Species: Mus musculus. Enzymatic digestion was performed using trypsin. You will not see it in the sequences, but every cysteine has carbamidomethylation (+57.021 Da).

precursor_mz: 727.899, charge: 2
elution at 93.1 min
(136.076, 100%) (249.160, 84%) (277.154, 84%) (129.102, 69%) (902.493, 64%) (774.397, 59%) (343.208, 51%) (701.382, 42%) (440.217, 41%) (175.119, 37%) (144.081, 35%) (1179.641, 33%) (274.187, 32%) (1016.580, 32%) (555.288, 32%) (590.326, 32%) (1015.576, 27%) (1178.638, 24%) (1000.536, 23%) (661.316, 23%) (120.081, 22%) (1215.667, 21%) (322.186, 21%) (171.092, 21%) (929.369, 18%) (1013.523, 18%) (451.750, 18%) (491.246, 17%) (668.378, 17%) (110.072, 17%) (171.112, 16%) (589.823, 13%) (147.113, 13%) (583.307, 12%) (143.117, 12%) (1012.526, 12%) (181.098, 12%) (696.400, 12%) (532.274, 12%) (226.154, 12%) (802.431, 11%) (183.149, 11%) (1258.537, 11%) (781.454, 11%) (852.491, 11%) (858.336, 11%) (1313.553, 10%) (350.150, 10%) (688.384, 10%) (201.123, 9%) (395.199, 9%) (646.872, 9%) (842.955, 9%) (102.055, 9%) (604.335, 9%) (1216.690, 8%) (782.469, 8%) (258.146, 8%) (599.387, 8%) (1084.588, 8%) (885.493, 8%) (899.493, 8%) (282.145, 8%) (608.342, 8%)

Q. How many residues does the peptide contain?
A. The peptide is 11 residues long.

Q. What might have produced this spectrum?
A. YLYIKLEEEVR
Posterior probability: 0.99

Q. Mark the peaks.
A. imm(Y) = 136.076, a2 = 249.160, b2 = 277.154, y7 = 902.493, y6 = 774.397, b3 = 440.217, y1 = 175.119, y9 isotope = 1179.641, y2 = 274.187, y8 isotope = 1016.580, y8 = 1015.576, y9 = 1178.638, y5 = 661.316, y7^2 = 451.750, y9^2 = 589.823, y4 = 532.274, imm(E) = 102.055
Likely co-fragmented peptide: KPLPDHVSIVEPKDEILPTTPISEQK [z=4] - y1 = 147.113, b2 = 226.154, y4 = 491.246, y6 = 701.382, y7 = 802.431, y9 = 1000.536, b11 = 1215.667